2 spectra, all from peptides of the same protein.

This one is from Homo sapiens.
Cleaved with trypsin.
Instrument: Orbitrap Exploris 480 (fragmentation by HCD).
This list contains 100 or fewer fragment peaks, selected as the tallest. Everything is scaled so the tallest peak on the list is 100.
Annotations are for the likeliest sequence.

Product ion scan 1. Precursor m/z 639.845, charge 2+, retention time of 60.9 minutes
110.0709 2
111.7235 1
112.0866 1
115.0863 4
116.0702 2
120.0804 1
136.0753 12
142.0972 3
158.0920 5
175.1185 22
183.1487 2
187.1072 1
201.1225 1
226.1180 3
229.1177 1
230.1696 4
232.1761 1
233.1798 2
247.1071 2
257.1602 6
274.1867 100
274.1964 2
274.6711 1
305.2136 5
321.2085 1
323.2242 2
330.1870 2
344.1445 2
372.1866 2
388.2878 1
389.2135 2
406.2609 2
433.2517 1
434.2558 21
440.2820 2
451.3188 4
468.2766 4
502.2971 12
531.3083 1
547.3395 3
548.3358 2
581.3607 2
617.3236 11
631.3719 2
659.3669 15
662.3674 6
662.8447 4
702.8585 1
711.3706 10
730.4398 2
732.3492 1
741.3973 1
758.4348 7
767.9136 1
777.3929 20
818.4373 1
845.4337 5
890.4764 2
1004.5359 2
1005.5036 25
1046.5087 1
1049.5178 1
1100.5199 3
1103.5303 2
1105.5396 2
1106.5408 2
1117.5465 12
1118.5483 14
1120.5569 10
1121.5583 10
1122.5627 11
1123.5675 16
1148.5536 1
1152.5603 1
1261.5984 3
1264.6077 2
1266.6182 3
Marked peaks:
ion	m/z
y1 +R	175.1185
y2 +V	274.1867
y3 +D	389.2135
y4 +I	502.2971
y5 +D	617.3236
y6 +D	732.3492
y7 +I	845.4337
b1 +(tmtpro)-Q(deam)	434.2558
b2 +I	547.3395
b3 +D	662.3674
b4 +D	777.3929
b5 +I	890.4764
b6 +D	1005.5036
y1-NH3	158.0920
y2-NH3	257.1602
y3-NH3	372.1866
a1	406.2609
internal-ID-CO	201.1225
internal-ID	229.1177
internal-IDD	344.1445
immonium R-NH3	112.0866
cleaved tag	305.2136
Candidates: {"(tmtpro)-Q(deam)IDDIDVR": 0.99}

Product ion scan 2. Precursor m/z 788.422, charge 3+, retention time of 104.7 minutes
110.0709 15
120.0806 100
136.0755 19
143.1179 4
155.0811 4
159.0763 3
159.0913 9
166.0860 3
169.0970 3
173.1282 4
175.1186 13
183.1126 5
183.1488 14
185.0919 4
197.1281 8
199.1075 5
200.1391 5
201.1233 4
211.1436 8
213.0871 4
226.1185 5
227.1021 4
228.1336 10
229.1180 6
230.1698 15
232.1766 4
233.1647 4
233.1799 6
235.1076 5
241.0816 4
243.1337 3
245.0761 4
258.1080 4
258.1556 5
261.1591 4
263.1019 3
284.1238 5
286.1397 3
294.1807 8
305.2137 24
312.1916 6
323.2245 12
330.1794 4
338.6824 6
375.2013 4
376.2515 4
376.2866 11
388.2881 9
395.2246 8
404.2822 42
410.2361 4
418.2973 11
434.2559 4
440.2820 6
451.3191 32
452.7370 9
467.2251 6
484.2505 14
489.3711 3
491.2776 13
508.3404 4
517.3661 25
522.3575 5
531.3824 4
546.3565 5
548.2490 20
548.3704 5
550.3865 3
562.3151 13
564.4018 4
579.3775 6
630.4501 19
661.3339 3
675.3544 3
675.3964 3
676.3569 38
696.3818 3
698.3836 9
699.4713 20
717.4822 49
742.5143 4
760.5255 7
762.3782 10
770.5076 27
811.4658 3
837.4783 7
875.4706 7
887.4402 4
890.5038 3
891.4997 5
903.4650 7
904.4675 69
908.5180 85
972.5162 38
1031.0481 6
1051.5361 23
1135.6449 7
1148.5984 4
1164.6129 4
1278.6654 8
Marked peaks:
ion	m/z
y1 +R	175.1186
y4 +PEM(ox)	548.2490
y5 +I	661.3339
y6 +T	762.3782
y7 +L	875.4706
y8 +P	972.5162
b2 +(tmtpro)-GE	491.2776
b3 +A	562.3151
b4 +N	676.3569
b6 +LD	904.4675
b7 +F	1051.5361
b8 +L	1164.6129
b9 +N	1278.6654
y2-CH4SO	258.1556
y4-CH4SO	484.2505
y6-CH4SO	698.3836
y7-CH4SO	811.4658
y8-CH4SO	908.5180
y10-CH4SO	1135.6449
b6-NH3	887.4402
internal-PLT-H2O	294.1807
internal-PLT	312.1916
internal-FLN	375.2013
immonium F	120.0806
cleaved tag	305.2137
Candidates: {"(tmtpro)-GEANLDFLNIPLTIPEM(ox)R": 0.90, "(tmtpro)-GEANLDFLNIPLTIP(ox)EMR": 0.10}

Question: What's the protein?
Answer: Apolipoprotein B-100 (APOB, P04114).